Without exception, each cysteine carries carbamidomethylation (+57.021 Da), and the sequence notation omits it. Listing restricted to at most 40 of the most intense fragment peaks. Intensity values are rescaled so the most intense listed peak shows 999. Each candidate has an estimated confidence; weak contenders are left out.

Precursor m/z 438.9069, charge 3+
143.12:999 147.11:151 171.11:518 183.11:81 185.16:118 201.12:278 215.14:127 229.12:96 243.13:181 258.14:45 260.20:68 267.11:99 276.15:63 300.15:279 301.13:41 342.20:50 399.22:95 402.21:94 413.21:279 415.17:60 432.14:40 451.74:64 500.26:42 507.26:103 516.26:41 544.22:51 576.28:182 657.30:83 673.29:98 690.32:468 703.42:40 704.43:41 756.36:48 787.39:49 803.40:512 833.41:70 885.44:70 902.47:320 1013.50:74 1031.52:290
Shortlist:
* LGIEVINYHEK | very strong
PTMs: none; Precursor error: +0.7 ppm; Matched intensity: 88%; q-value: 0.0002; From protein: Enoyl reductase (ER) domain-containing protein (RvY_04787-1, A0A1D1UST0); Taxon: Ramazzottius varieornatus
Interpreted peaks: 147.11 y1, 276.15 y2, 413.21 y3, 576.28 y4, 690.32 y5, 803.40 y6, 402.21 y6 2+, 902.47 y7, 451.74 y7 2+, 1031.52 y8, 516.26 y8 2+, 171.11 b2, 258.14 y2-H2O, 885.44 y7-NH3, 1013.50 y8-H2O, 507.26 y8-H2O 2+, 143.12 a2, 201.12 int(EV-CO), 215.14 int(IE-CO), 229.12 int(EV), 243.13 int(IE), 267.11 int(HE), 300.15 int(GIE), 301.13 int(YH), 342.20 int(IEV), 399.22 int(GIEV), 415.17 int(NYH), 544.22 int(NYHE)

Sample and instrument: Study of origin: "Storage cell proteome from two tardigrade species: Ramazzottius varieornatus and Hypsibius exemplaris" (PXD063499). The study's record names Ramazzottius varieornatus and Hypsibius exemplaris. Sample conditions: material: storage cells; treatment: starved 48 h. The digest was prepared with trypsin. Spectra from Orbitrap Exploris 480, fragmentation method HCD.